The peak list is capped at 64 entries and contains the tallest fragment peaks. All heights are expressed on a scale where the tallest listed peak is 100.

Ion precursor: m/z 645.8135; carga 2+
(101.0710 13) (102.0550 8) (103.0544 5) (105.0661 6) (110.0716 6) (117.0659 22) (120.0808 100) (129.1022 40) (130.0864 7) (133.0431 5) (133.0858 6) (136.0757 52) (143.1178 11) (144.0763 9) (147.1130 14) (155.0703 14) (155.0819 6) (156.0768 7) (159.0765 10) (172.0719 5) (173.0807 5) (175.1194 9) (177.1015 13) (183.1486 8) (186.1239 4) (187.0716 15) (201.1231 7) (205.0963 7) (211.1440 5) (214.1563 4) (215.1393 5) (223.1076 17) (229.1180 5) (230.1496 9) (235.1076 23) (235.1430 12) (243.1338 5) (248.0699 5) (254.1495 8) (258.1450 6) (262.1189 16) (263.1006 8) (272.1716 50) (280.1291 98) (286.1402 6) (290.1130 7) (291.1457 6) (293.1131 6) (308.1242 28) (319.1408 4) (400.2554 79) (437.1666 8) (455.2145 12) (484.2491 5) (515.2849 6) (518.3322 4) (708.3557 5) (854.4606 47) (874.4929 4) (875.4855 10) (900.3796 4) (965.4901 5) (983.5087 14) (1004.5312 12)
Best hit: (+57.02)-SYEPLEDPGVK
Conf.: 60%
Close rivals: none of these 40%
Precursor neutral mass: 1289.612 Da
Assigned peaks:
* 147.1130 = y1
* 400.2554 = y4
* 515.2849 = y5
* 258.1450 = y5++
* 854.4606 = y8
* 983.5087 = y9
* 308.1242 = b2
* 437.1666 = b3
* 129.1022 = y1-H2O
* 130.0864 = y1-NH3
* 965.4901 = y9-H2O
* 290.1130 = b2-H2O
* 117.0659 = a1
* 280.1291 = a2
* 155.0819 = internal PG
* 183.1486 = internal PL-CO
* 211.1440 = internal PL
* 215.1393 = internal LE-CO
* 243.1338 = internal LE
* 254.1495 = internal PGV
* 293.1131 = internal YE
* 455.2145 = internal PLED
* 102.0550 = immonium E
* 136.0757 = immonium Y

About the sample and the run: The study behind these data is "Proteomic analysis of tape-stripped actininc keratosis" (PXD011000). Organism of origin: Homo sapiens. The proteins had been digested by trypsin. The mass spectrometer used was Q Exactive, with HCD as the fragmentation method.